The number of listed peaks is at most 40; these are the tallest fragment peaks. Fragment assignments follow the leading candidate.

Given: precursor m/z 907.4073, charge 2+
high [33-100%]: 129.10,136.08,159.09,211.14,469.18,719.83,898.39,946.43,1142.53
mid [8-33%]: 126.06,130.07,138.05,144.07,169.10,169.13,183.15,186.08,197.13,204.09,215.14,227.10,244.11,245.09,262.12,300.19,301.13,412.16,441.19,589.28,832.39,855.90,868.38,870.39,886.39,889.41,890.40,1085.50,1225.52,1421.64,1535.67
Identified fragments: Imm-W = 159.09 | y2-H2O = 244.11 | y2 = 262.12 | y3-H2O = 301.13 | b4 = 412.16 | a5 = 441.19 | b5 = 469.18 | y6 = 589.28 | b14 2+ = 719.83 | y8 = 832.39 | b8 = 868.38 | y9 = 889.41 | parent-H2O 2+ = 898.39 | y10 = 946.43 | y11-NH3 = 1085.50 | y12-NH3 = 1142.53 | b12 = 1225.52 | b14-NH3 = 1421.64 | b16-NH3 = 1535.67
Candidate sequences:
  [Gln->pyro-Glu]-QWGGGWGRGGGWGRGGWG | 90%
Modifications: cyclisation to pyroglutamate on the N-terminus
Monoisotopic mass: 1812.7982 Da
Precursor mass error: +1.0 ppm
Cleavages seen: 8 of 17
Organism: Hermetia illucens
Observed mass: 1812.800 Da

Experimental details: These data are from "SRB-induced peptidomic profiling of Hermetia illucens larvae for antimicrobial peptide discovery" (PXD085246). The sample was taken from Hermetia illucens. Conditions of this sample: material: whole larvae; time: fifth-instar larvae, 24 h after challenge; treatment: untreated control; extract: 8 M urea lysate, ultrafiltration filtrate (peptides). Protease treatment was omitted before the peptides were measured. Acquisition details: instrument Q Exactive HF-X, fragmentation HCD.